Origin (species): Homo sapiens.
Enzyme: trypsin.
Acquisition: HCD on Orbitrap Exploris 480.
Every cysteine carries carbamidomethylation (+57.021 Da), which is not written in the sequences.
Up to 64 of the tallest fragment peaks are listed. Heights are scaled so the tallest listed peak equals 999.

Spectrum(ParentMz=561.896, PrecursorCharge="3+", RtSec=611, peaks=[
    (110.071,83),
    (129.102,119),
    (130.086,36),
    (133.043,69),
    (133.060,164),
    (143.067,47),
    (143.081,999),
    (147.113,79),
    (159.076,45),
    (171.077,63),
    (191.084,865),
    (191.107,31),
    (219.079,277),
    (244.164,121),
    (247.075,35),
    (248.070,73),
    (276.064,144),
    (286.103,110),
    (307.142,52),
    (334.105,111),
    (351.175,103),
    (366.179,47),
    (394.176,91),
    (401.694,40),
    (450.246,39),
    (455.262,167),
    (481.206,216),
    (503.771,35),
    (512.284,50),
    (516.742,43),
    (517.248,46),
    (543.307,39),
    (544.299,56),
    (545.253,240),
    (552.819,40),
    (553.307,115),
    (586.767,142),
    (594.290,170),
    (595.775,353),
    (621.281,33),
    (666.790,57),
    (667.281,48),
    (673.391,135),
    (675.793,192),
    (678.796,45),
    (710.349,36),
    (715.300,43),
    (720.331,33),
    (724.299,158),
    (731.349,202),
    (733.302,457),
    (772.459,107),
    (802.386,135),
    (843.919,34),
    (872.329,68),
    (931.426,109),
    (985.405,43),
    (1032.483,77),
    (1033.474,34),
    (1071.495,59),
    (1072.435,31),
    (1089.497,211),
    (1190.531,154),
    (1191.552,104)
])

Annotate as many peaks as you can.
y1 = 147.113 | y2 = 307.142 | y3 = 394.176 | y4 = 481.206 | y5 = 594.290 | y6 = 731.349 | y6^2 = 366.179 | y7 = 802.386 | y7^2 = 401.694 | y8 = 931.426 | y9 = 1032.483 | y9^2 = 516.742 | y10 = 1089.497 | y10^2 = 545.253 | y11 = 1190.531 | y11^2 = 595.775 | y12^2 = 675.793 | y13^2 = 733.302 | b2 = 219.079 | b3 = 334.105 | y1-H2O = 129.102 | y1-NH3 = 130.086 | y10-H2O = 1071.495 | y11-H2O^2 = 586.767 | y12-H2O^2 = 666.790 | y12-NH3^2 = 667.281 | y13-H2O^2 = 724.299 | a2 = 191.084 | int TG = 159.076 | int MD = 247.075 | int SC = 248.070 | int DC = 276.064 | H immonium = 110.071 | C(cam) immonium = 133.043 | y9^2 13C = 517.248

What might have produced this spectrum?
  SMDCTGTEAHISSCK: 0.99

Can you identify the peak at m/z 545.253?
The peak at m/z 545.253 comes from y10^2, that is, the last 10 residues (GTEAHISSCK), charge 2+.

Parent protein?
Lysyl oxidase homolog 2 (LOXL2, Q9Y4K0), residues 262 to 276.